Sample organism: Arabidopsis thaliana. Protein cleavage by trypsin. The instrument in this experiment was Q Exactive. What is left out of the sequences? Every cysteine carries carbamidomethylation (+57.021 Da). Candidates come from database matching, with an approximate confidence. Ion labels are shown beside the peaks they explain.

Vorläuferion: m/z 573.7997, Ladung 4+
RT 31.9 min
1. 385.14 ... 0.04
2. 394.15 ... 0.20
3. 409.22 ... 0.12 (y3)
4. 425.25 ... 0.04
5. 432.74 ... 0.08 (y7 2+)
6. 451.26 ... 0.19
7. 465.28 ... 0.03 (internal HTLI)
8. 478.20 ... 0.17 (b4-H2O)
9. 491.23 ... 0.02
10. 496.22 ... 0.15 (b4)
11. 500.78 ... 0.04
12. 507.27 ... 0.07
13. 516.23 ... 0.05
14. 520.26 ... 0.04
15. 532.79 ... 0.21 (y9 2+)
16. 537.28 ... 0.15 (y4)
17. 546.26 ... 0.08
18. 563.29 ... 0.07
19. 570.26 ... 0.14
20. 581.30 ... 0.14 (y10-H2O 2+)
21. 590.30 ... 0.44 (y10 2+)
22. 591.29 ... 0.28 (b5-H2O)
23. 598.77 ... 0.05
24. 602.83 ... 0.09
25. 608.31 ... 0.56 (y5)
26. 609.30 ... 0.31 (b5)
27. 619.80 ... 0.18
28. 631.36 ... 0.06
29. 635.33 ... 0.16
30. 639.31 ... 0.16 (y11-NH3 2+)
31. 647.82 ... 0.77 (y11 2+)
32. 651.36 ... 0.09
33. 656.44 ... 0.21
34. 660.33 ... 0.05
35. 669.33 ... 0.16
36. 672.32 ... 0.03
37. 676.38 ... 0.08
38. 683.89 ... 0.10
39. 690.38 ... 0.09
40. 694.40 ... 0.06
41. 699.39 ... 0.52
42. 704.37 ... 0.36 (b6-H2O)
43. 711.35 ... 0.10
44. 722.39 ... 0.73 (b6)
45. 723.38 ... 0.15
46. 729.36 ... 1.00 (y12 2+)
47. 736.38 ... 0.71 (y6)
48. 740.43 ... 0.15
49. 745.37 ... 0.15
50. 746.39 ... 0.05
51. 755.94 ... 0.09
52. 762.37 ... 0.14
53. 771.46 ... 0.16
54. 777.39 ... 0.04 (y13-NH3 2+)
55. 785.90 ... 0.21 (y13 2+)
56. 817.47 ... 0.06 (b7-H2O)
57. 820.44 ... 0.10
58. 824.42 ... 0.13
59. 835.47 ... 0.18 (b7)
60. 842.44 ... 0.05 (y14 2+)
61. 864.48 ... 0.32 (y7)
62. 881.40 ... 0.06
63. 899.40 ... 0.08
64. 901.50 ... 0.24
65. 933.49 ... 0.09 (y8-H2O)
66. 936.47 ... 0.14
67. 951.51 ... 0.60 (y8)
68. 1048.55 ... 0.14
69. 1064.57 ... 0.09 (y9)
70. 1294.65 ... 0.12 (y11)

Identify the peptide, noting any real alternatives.
EQHTLIIYDDLSKQAQAYR
ID confidence: very strong, 99%

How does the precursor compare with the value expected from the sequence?
The computed m/z is 573.7959; the error is therefore +6.6 ppm.

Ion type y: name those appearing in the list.
y3, y4, y5, y6, y7, y8, y9, y10, y11, y12, y13 and y14.

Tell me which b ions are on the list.
b4, b5, b6 and b7.

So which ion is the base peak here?
m/z 729.36 is due to y12 2+, that is, the last 12 residues (YDDLSKQAQAYR), charge 2+.